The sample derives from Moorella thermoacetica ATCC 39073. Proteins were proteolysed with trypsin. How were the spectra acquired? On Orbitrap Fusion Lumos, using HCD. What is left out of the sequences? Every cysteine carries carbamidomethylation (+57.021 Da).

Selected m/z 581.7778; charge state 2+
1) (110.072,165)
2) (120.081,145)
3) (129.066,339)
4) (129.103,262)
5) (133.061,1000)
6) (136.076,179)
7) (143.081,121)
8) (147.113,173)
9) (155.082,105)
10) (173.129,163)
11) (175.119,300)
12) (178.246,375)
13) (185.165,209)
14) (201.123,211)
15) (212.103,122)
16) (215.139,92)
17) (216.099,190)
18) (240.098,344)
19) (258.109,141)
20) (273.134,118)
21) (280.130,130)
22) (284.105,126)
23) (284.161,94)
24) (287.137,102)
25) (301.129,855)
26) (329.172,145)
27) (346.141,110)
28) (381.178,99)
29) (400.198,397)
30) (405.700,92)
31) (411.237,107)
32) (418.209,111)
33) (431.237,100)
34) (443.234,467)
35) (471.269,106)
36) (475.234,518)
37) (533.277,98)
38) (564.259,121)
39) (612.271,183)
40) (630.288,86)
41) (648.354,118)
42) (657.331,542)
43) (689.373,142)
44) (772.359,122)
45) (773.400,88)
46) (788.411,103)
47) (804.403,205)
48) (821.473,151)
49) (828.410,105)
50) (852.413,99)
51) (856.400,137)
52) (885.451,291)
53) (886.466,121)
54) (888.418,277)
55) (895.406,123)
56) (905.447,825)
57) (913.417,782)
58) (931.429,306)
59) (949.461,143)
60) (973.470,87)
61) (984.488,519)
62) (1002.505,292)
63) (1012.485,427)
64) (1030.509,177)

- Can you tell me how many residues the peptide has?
  10 residues in total.

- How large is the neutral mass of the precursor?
  Evaluating 2 × (m/z − 1.00728) gives 1161.541 Da.

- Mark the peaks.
  120.081 → F immonium
133.061 → y1
240.098 → b2-18
258.109 → b2
418.209 → y4-18
533.277 → y5
612.271 → b5-18
630.288 → b5
689.373 → y6
804.403 → y7
856.400 → b7-18
888.418 → y8-17
905.447 → y8
913.417 → b8-18
931.429 → b8
1002.505 → a9
1012.485 → b9-18
1030.509 → b9

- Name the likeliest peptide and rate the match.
  - EQTDRPFGVN (99%)